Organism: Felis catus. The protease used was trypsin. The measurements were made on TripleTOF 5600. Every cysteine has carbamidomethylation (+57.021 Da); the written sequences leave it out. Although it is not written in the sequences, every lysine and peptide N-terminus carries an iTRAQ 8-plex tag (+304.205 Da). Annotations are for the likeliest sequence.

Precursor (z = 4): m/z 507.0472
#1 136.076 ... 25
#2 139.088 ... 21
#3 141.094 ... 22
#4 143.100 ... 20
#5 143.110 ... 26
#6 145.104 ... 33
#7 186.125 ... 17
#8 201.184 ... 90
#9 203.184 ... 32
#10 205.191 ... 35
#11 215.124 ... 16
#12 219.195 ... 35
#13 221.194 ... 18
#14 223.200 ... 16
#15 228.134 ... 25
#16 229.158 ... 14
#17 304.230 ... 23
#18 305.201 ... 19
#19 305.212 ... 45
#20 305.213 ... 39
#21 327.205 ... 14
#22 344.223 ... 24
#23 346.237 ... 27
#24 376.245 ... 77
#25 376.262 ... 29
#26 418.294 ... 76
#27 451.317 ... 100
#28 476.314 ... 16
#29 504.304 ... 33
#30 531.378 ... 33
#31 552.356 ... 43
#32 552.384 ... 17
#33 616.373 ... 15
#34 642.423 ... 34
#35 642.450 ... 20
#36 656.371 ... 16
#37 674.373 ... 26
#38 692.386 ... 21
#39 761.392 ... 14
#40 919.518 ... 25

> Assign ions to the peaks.
305.212 → whole tag
376.245 → b1
451.317 → y1
476.314 → a2
504.304 → b2
552.356 → y2
674.373 → b4-18
692.386 → b4
919.518 → b6

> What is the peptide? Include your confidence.
- AQTSLNVLNDLTK [99%]

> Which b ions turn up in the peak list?
b1, b2, b4 and b6.

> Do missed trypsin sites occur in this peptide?
Count: 0.

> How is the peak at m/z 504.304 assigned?
m/z 504.304 is b2: the first 2 residues (AQ), charge 1+.

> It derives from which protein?
Utrophin (UTRN, A0ABI7X2K6), residues 933 to 945.